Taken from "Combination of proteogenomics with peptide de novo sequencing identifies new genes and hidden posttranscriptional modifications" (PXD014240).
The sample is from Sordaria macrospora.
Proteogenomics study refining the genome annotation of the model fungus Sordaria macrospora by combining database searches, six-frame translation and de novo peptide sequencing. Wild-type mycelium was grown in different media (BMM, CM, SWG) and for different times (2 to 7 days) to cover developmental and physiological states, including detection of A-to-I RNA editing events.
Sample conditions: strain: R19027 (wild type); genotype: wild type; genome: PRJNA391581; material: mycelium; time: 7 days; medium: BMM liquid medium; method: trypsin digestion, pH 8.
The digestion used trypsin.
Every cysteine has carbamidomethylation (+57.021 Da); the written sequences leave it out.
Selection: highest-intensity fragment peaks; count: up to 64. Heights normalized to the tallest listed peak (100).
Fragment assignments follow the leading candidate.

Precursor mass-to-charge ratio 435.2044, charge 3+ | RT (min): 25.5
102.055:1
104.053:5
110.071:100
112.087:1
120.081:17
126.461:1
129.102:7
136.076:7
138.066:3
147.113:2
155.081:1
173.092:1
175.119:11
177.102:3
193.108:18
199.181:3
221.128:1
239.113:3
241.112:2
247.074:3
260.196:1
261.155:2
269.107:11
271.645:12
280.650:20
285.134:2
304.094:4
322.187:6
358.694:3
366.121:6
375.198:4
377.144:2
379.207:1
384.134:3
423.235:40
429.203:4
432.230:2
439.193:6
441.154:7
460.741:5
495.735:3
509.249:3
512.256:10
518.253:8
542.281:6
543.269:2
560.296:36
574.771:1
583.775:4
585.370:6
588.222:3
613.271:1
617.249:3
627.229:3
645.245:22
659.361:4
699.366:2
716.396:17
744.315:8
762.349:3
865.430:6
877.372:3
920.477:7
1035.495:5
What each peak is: 110.071 imm H, 423.235 y(3)+, 560.296 y(4)+, 645.245 b(6)+, 280.650 y(4)++, 120.081 imm F, 271.645 y(4)-H2O++, 175.119 y(1)+, 269.107 b(2)+, 518.253 y(9)++, 744.315 b(7)+, 920.477 y(8)+, 441.154 b(4)+, 542.281 y(4)-H2O+, 322.187 y(2)+, 366.121 b(3)-H2O+, 1035.495 y(9)+, 104.053 imm M, 460.741 y(8)++, 659.361 y(5)+, 304.094 int MDG, 429.203 precursor-H2O+++, 583.775 y(10)++, 617.249 a(6)+, 358.694 y(6)++, 627.229 b(6)-H2O+, 247.074 int MD, 384.134 b(3)+, 239.113 int HT, 588.222 b(5)+, 509.249 y(9)-H2O++, 432.230 y(7)++, 543.269 y(4)-NH3+, 241.112 a(2)+, 699.366 y(6)-NH3+, 377.144 int DGFG, 112.087 imm R-NH3, 574.771 y(10)-H2O++
Call: HMDGFGVHTFR
Confidence in the match: very strong
Modified residues: none | Molecular formula: C58H82N18O15S | Precursor error: -1.1 ppm | Neutral mass: 1302.591 Da | Residues whose order the peaks leave open: none